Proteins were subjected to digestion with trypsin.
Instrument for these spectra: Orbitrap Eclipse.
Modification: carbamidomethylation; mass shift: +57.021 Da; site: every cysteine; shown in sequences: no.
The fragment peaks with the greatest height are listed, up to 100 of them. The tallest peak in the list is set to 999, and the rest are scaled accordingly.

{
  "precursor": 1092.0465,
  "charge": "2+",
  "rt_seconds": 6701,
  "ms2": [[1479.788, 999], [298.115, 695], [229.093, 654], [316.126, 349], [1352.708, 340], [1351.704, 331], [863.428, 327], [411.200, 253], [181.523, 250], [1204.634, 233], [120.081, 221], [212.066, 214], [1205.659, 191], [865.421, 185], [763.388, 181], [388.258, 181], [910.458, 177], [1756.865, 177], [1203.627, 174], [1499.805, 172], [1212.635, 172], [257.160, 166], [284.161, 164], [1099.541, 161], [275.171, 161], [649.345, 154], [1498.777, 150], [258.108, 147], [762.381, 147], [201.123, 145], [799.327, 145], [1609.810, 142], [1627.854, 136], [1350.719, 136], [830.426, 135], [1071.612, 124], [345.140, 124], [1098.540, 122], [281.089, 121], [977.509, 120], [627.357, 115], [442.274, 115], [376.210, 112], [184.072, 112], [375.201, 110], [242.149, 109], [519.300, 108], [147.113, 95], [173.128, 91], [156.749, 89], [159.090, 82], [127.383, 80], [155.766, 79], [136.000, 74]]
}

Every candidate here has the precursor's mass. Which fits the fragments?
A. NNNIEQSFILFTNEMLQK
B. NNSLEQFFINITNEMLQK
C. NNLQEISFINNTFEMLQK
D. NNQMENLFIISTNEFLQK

Pick B, NNSLEQFFINITNEMLQK.

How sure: 0.99
Annotation: 120.081: Imm-F, 147.113: y1, 173.128: internal SL-CO, 201.123: internal SL, 212.066: b2-NH3, 229.093: b2, 242.149: internal LQ, 257.160: y2-H2O, 258.108: internal EQ, 275.171: y2, 298.115: b3-H2O, 316.126: b3, 345.140: internal TNE, 375.201: internal FIN, 388.258: y3, 411.200: b4-H2O, 519.300: y4, 762.381: y6, 863.428: y7, 1203.627: y10, 1204.634: y10 isotope, 1350.719: y11